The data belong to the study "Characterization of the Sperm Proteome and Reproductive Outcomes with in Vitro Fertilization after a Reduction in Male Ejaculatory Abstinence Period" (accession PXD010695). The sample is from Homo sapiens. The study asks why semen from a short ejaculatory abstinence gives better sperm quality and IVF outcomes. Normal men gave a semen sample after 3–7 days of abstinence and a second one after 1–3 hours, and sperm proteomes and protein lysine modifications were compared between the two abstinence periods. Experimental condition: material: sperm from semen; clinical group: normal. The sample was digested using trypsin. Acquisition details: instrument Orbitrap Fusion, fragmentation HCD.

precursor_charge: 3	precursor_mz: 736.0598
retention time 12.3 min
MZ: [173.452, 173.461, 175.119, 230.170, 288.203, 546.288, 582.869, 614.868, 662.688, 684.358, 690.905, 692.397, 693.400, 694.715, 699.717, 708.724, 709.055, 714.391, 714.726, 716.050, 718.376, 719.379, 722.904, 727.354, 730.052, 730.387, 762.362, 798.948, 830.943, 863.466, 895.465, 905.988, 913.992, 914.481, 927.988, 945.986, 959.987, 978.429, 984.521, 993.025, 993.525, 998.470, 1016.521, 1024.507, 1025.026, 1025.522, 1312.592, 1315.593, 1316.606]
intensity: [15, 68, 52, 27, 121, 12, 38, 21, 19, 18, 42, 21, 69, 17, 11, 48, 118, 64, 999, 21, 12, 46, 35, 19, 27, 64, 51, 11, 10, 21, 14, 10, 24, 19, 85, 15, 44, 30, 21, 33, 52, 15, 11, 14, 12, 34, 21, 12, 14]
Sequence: (tmt)-K(tmt)M(ox)K(tmt)DTDSEEEIR with a sodium ion in place of a proton (+21.982 Da) (unlocalised)
Conf.: 0.90
Alternative assignments: none
Organism: Homo sapiens
Peak labels:
175.119 y1
230.170 whole tag
288.203 y2
546.288 y4
614.868 b4 2+
714.391 b6-NH3 2+
714.726 prec-CH4SO 3+
722.904 b6 2+
730.052 prec-H2O 3+
730.387 prec-NH3 3+
762.362 y6
830.943 b8 2+
895.465 b9 2+
959.987 b10 2+
978.429 y8
1016.521 b11 2+